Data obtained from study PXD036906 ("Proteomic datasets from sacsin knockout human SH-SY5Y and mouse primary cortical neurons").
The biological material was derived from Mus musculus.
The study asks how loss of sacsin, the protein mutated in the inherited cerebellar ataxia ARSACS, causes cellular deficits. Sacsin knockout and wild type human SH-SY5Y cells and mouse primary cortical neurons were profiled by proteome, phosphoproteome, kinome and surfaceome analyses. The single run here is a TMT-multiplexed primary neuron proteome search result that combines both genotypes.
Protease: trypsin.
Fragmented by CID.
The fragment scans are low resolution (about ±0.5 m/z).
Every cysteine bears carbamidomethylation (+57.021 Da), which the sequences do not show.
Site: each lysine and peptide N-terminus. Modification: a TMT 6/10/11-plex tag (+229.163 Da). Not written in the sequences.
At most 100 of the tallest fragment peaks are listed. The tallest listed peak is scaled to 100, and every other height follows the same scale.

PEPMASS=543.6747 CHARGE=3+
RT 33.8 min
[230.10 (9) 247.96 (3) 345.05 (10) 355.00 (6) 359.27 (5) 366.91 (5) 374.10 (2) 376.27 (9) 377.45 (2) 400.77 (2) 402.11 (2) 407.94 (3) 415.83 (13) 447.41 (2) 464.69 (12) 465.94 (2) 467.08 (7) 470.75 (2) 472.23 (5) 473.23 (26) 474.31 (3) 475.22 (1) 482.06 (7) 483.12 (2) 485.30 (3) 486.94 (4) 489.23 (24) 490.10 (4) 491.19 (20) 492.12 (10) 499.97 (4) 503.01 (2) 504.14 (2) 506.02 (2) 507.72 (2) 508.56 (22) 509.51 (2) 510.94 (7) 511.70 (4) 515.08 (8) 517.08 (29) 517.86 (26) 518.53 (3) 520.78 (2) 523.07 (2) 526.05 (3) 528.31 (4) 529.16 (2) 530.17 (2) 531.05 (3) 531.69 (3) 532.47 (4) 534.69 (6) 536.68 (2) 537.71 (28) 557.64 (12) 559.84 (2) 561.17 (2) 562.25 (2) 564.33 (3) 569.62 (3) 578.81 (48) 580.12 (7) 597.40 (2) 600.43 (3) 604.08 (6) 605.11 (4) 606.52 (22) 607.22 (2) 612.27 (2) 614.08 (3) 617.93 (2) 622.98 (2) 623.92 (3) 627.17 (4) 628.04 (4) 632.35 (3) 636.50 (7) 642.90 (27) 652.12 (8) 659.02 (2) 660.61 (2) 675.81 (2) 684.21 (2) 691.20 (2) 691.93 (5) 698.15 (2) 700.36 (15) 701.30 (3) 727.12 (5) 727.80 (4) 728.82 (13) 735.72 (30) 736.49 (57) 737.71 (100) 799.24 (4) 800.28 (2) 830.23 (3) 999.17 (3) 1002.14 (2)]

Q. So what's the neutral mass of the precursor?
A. By the relation M = (m/z − 1.00728) × 3, M is 1628.002 Da.

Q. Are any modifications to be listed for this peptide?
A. No modifications to list.

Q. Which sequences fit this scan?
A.
#1 DGIHFKPK (near certain, 99%)

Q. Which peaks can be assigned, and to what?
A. y1 +K = 376.27 | y2 +P = 473.23 | y3 2+ +K = 415.83 | y4 2+ +F = 489.23 | y5 2+ +H = 557.64 | y7 2+ +GI = 642.90 | b1 +D = 345.05 | b3 +GI = 515.08 | b4 +H = 652.12 | b5 +F = 799.24 | b6 2+ +K = 578.81 | parent-H2O 3+ = 537.71 | y1 13C = 377.45 | y2 13C = 474.31 | b5 13C = 800.28

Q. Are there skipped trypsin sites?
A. No missed cleavages.

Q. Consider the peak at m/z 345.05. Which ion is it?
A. m/z 345.05, ion b1, the first residue (D), charge 1+.

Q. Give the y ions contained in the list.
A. y1, y2, y3, y4, y5 and y7.